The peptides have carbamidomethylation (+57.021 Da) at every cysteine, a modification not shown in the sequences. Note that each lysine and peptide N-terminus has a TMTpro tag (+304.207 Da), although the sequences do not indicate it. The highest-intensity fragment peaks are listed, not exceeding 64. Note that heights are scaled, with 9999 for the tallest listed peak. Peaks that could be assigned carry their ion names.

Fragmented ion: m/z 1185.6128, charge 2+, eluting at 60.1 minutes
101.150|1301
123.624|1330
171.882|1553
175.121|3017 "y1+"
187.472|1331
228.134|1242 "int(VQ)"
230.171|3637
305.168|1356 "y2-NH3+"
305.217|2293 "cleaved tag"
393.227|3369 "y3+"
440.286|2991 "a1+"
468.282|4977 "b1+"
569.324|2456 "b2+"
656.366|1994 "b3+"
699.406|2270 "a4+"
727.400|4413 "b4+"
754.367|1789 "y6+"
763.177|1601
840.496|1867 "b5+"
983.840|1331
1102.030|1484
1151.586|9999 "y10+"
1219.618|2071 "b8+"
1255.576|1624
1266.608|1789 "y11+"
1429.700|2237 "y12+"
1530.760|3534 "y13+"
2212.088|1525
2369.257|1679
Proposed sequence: YTSALTYDAVQVMTEAFR
Confidence: high, 99%
Mods: only the fixed ones
Molecular formula: C100[13C]7H165N23[15N]2O33S
Precursor error: +9.0 ppm
Explained intensity: 74%
Cleavages seen: 11 of 17
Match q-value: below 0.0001
Protein: Glutamate receptor 2 (Gria2, P23819)
Species: Mus musculus
Neutral mass: 2369.211 Da

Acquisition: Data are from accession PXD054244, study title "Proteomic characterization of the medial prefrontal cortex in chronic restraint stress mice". The sample was prepared from Mus musculus. Experimental condition: material: medial prefrontal cortex. The digestion used trypsin. Acquired on Orbitrap Fusion Lumos.